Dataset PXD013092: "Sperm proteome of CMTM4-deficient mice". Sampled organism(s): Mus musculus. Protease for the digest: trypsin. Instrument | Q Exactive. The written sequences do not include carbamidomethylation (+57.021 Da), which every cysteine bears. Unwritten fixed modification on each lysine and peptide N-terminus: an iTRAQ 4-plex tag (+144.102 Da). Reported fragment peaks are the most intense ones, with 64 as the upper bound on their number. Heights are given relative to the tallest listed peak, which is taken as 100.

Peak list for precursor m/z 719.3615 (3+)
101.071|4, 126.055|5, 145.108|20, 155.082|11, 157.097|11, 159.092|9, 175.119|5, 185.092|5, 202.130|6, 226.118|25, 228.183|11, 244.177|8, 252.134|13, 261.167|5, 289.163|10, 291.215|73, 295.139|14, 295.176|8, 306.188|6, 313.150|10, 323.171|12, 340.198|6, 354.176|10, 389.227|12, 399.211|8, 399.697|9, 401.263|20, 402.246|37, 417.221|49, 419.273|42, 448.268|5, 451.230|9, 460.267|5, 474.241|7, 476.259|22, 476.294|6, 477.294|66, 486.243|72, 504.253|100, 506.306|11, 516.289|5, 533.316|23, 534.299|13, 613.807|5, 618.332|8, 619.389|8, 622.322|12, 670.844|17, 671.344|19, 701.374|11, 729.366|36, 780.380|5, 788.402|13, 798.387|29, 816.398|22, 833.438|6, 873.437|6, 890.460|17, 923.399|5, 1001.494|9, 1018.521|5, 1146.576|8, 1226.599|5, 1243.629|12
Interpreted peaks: 291.215 (y1); 419.273 (y2); 533.316 (y3); 833.438 (y5); 890.460 (y6); 1018.521 (y7); 1146.576 (y9); 1243.629 (y10); 622.322 (y10²⁺); 670.844 (y11²⁺); 202.130 (b1); 289.163 (b2); 417.221 (b3); 504.253 (b4); 729.366 (b6); 816.398 (b7); 401.263 (y2-H2O); 402.246 (y2-NH3); 516.289 (y3-NH3); 873.437 (y6-NH3); 1001.494 (y7-NH3); 1226.599 (y10-NH3); 613.807 (y10-NH3²⁺); 399.211 (b3-H2O); 486.243 (b4-H2O); 798.387 (b7-H2O); 261.167 (a2); 389.227 (a3); 476.259 (a4); 701.374 (a6); 788.402 (a7); 155.082 (int(PG)); 157.097 (int(SP-CO)); 185.092 (int(SP)); 226.118 (int(PQ)); 252.134 (int(PPG)); 295.139 (int(QSP-H2O)); 313.150 (int(QSP)); 323.171 (int(PPGA)); 354.176 (int(PGAQ)); 451.230 (int(PPGAQ)); 101.071 (immonium Q); 159.092 (immonium W); 145.108 (intact tag); 671.344 (y11²⁺ isotope)
Peptide: GSQSPQSPPGAQGNWNQK (firm, 99%)
Modified residues: only the fixed ones
Mass error: -1.1 ppm
Bond coverage: 14 of 17
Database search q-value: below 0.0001
Protein match: Sperm mitochondrial-associated cysteine-rich protein (Smcp, P15265)
Measured neutral mass: 2155.063 Da
Stretches of unproven order: P5-Q6, G10-A11, N14-W15